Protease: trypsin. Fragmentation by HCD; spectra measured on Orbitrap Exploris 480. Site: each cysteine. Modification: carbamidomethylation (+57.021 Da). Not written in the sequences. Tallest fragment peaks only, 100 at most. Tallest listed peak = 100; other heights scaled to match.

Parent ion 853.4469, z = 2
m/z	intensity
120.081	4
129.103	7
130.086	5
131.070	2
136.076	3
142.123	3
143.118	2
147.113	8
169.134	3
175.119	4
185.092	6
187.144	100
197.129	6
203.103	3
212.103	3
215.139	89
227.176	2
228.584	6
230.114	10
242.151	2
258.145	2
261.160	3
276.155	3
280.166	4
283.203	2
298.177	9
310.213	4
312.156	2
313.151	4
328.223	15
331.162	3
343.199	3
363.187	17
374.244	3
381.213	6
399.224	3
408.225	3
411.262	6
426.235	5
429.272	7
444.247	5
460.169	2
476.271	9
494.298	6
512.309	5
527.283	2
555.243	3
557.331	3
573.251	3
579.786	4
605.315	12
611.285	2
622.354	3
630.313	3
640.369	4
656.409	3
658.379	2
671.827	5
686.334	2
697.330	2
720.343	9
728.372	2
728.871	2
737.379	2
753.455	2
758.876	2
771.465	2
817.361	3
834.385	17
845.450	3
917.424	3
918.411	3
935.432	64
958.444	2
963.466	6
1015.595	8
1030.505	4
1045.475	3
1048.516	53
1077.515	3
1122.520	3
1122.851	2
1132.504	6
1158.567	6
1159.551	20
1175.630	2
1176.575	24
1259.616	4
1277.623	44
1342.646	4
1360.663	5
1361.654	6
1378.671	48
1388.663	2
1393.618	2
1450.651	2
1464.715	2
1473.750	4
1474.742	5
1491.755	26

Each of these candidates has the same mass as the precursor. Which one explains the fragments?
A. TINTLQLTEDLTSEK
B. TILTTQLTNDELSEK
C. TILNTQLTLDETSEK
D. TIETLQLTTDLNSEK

Choice B (TILTTQLTNDELSEK). Count of matched b and y ions: 5 for A, 18 for B, 7 for C and 5 for D.

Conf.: 99%
Ion assignments: 129.103 y1-H2O; 130.086 y1-NH3; 147.113 y1; 185.092 TT-H2O internal; 187.144 a2; 197.129 b2-H2O; 203.103 TT internal; 212.103 TQ-H2O internal; 215.139 b2; 227.176 IL internal; 230.114 TQ internal; 242.151 QL internal; 258.145 y2-H2O; 276.155 y2; 310.213 b3-H2O; 313.151 TTQ-H2O internal; 328.223 b3; 331.162 TTQ internal; 343.199 TQL internal; 363.187 y3; 411.262 b4-H2O; 429.272 b4; 444.247 LTTQ internal; 460.169 TNDE internal; 476.271 y4; 512.309 b5-H2O; 579.786 y10-H2O²⁺; 605.315 y5; 630.313 y11-H2O²⁺; 640.369 b6-H2O; 658.379 b6; 720.343 y6; 737.379 y13-H2O²⁺; 753.455 b7-H2O; 771.465 b7; 817.361 y7-NH3; 834.385 y7; 917.424 y8-H2O; 918.411 y8-NH3; 935.432 y8; 1030.505 y9-H2O; 1048.516 y9; 1158.567 y10-H2O; 1159.551 y10-NH3; 1176.575 y10; 1259.616 y11-H2O; 1277.623 y11; 1360.663 y12-H2O; 1361.654 y12-NH3; 1378.671 y12; 1473.750 y13-H2O; 1474.742 y13-NH3; 1491.755 y13